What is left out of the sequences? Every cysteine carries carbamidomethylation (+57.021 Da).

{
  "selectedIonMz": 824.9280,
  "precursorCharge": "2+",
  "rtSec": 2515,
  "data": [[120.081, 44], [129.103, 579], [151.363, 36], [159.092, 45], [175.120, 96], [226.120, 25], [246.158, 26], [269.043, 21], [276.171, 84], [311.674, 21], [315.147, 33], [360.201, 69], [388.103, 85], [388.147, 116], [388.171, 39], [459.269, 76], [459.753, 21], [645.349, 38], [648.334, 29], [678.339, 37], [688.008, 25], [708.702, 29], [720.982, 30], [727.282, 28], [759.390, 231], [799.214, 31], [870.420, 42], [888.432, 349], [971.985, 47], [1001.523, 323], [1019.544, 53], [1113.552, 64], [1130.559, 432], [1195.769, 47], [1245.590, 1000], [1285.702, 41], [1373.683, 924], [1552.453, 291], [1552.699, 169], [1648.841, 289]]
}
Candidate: FKKDEIENWVNAR
Confidence: confident
Calculated monoisotopic mass: 1647.8369 Da; Precursor error: +2.8 ppm; Share of listed intensity explained: 69%; Backbone bonds with an ion: 11 of 12; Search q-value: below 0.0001; Precursor neutral mass: 1647.841 Da; Stretches of unproven order: F1-K2
Matched peaks: y10 = 1245.590; y11 = 1373.683; y9 = 1130.559; y7 = 888.432; y8 = 1001.523; prec = 1648.841; y6 = 759.390; y1 = 175.120; b2 = 276.171; y4 = 459.269; y3 = 360.201; imm. W = 159.092; imm. F = 120.081; y7-H2O = 870.420; y5 = 645.349; y11-H2O++ = 678.339; b5 = 648.334; y2 = 246.158

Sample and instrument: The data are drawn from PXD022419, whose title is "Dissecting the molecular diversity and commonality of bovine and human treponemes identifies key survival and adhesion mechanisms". Conditions of this sample: organism: Treponema phagedenis; material: cell pellet. The protease here was trypsin. MS/MS acquired on Q Exactive.